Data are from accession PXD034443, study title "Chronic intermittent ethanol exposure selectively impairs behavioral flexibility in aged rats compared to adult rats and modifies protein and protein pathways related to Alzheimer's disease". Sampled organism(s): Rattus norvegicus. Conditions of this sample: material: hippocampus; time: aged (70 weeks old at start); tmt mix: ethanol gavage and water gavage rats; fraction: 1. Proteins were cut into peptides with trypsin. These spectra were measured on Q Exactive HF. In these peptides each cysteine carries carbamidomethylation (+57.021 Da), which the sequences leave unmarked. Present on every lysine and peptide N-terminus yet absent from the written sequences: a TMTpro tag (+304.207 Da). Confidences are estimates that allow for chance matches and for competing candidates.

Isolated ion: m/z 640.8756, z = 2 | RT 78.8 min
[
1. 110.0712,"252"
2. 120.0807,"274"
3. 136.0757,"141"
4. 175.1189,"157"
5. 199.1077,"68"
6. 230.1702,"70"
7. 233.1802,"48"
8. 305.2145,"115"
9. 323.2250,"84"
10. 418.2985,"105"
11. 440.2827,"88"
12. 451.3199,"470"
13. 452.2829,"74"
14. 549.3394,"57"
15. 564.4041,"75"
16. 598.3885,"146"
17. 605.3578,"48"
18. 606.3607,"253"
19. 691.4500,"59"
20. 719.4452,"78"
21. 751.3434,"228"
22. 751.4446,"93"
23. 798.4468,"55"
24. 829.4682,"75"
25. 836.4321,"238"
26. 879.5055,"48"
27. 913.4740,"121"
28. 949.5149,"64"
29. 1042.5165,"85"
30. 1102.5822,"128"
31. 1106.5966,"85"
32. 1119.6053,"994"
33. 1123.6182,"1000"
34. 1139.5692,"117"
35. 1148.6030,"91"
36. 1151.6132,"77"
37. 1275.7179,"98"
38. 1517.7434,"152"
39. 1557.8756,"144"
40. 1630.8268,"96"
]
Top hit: FWLQNLR
Assignment confidence: probable
Molecular formula: C55[13C]7H94N14[15N]2O13 | Mass error: +0.4 ppm | Backbone bonds with an ion: 4 of 6 | Measured neutral mass: 1279.737 Da
Peak assignments:
m/z 120.0807: imm(F)
m/z 175.1189: y1
m/z 305.2145: tag ion
m/z 452.2829: b1
m/z 751.4446: b3
m/z 829.4682: y6
m/z 879.5055: b4